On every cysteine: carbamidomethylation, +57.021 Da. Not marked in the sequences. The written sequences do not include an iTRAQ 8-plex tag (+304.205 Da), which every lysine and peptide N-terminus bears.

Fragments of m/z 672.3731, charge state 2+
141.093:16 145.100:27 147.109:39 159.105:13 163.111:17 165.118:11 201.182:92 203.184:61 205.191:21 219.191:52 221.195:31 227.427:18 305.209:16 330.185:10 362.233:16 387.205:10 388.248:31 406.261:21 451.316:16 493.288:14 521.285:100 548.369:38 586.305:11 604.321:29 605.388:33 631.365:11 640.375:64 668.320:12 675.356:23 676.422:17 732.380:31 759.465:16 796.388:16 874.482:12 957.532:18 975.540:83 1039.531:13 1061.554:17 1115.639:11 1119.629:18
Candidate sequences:
1) TDM(+15.99)AGPK: very strong, 99%
Modified residues: oxidation on M3; Molecular formula: C43[13C]14H98N14[15N]2O18S; Monoisotopic mass: 1342.7376 Da; Precursor mass error: -4.4 ppm; Matched intensity: 40%; Protein match: Carbonyl reductase (NADPH) (LOC108633281, A0A452DR39); Taxon: Capra hircus; Precursor neutral mass: 1342.732 Da; Order taken from the database: none
Annotated peaks:
- tag ion, 305.21
- b1, 406.26
- y1, 451.32
- a2, 493.29
- b2, 521.29
- y2, 548.37
- b3-64, 604.32
- y3, 605.39
- precursor-64^2, 640.38
- b3, 668.32
- b4-64, 675.36
- y4, 676.42
- b5-64, 732.38
- y5-64, 759.47
- b5, 796.39

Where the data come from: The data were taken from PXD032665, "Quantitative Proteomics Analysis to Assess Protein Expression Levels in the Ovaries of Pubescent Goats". This sample is of Capra hircus origin. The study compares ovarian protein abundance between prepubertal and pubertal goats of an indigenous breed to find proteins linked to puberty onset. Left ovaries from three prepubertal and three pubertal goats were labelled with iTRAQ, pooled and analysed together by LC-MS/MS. Sample details: strain: Anhui white goat; material: ovary; itraq mix: prepubertal and pubertal ovaries. The proteins underwent trypsin digestion. The data come from Q Exactive HF.